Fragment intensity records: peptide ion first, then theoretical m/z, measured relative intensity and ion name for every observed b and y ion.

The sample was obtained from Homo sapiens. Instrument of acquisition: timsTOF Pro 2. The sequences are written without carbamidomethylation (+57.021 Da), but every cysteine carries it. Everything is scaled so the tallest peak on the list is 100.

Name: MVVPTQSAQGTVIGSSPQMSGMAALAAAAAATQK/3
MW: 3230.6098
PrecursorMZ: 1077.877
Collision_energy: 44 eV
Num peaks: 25
376.219 100 y3
447.256 34 y4
518.293 87 y5
528.285 56 b5
589.330 55 y6
656.344 48 b6
660.367 48 y7
731.405 85 y8
743.376 67 b7
796.400 90 y17++
802.442 29 y9
814.413 52 b8
844.927 100 y18++
915.526 62 y10
942.471 52 b9
986.563 74 y11
999.493 76 b10
1017.011 97 y22++
1057.600 85 y12
1145.580 65 y25++
1245.662 40 y14
1312.693 65 b13
1332.694 56 y15
1456.746 24 b15
1543.778 44 b16

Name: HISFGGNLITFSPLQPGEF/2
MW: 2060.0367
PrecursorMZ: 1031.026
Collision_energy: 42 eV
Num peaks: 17
295.129 45 y2
449.203 100 y4
577.262 40 y5
599.294 33 b6
690.346 20 y6
713.337 19 b7
787.398 32 y7
826.421 57 b8
874.430 22 y8
939.505 31 b9
1021.499 23 y9
1040.552 13 b10
1122.547 19 y10
1187.621 33 b11
1274.653 23 b12
1484.790 26 b14
1612.848 21 b15

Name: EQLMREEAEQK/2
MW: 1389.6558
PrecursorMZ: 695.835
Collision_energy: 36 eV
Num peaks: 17
258.108 58 b2
275.171 70 y2
371.193 49 b3
404.214 100 y3
475.251 93 y4
604.294 85 y5
658.334 9 b5
733.336 82 y6
787.377 26 b6
889.437 36 y7
916.419 45 b7
987.456 50 b8
1020.478 53 y8
1116.499 35 b9
1133.562 46 y9
1244.558 34 b10
1261.620 56 y10

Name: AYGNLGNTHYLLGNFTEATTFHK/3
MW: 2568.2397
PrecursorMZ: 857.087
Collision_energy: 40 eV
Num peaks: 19
284.172 58 y2
406.172 91 b4
431.240 46 y3
467.735 48 y8++
519.256 22 b5
532.288 83 y4
633.336 51 y5
659.333 54 b12++
704.373 100 y6
833.415 37 y7
934.463 12 y8
1026.003 54 y18++
1081.531 49 y9
1082.545 49 y19++
1168.077 54 y21++
1195.574 22 y10
1249.609 27 y22++
1252.596 53 y11
1478.764 22 y13

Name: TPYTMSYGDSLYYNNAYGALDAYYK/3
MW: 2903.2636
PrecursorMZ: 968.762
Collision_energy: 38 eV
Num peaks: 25
310.176 59 y2
362.171 31 b3
463.219 38 b4
473.239 54 y3
532.258 100 y9++
544.277 76 y4
594.259 58 b5
659.304 35 y5
763.352 68 y13++
772.388 35 y6
843.425 40 y7
844.355 35 b7
900.446 61 y8
901.425 63 y15++
1002.455 51 y17++
1016.403 44 b9
1063.510 88 y9
1103.435 35 b10
1134.547 36 y10
1216.519 64 b11
1248.589 62 y11
1353.589 10 y23++
1379.582 41 b12
1525.696 8 y13
1542.646 29 b13

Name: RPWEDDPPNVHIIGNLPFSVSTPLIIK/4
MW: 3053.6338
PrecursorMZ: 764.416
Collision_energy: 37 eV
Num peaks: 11
583.418 66 y5
672.310 100 b11++
728.852 55 b12++
771.497 8 y7
799.337 66 b6
870.566 74 y8
870.926 66 b15++
1093.045 59 b19++
1104.666 51 y10
1201.719 8 y11
1206.554 16 b10

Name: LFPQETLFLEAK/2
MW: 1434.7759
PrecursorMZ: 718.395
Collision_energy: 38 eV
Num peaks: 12
218.150 88 y2
347.193 48 y3
460.277 33 y4
607.345 47 y5
615.314 34 b5
716.361 74 b6
720.429 41 y6
821.477 26 y7
829.445 41 b7
950.519 97 y8
1078.578 43 y9
1175.631 100 y10

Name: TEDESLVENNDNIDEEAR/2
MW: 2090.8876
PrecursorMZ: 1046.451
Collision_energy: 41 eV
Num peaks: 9
375.199 36 y3
619.268 50 y5
675.283 41 b6
774.352 50 b7
846.395 100 y7
903.394 36 b8
1189.508 57 y10
1318.551 31 y11
1473.634 49 b13

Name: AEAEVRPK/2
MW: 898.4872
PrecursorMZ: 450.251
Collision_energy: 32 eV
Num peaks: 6
244.166 45 y2
400.267 45 y3
499.335 64 y4
656.336 100 b6
699.415 58 y6
828.457 45 y7